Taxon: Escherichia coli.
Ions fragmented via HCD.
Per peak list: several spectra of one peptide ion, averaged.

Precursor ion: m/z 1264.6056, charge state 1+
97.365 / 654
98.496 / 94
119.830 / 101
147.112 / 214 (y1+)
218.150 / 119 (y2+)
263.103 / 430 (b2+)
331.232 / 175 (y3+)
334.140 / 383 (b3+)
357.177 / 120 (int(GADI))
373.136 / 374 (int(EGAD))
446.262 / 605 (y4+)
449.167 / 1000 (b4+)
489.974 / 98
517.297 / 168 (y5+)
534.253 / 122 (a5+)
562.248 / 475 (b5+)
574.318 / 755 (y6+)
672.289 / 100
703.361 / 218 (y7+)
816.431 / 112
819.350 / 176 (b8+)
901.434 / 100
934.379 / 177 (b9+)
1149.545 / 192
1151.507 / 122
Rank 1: DFADIEGADIAK
Confidence: near certain, 99%
Alternative assignments: none found
Monoisotopic mass: 1263.5983 Da
Bonds covered: 10 of 11
Taxon: Escherichia coli
Residues the ladder does not order: D1-F2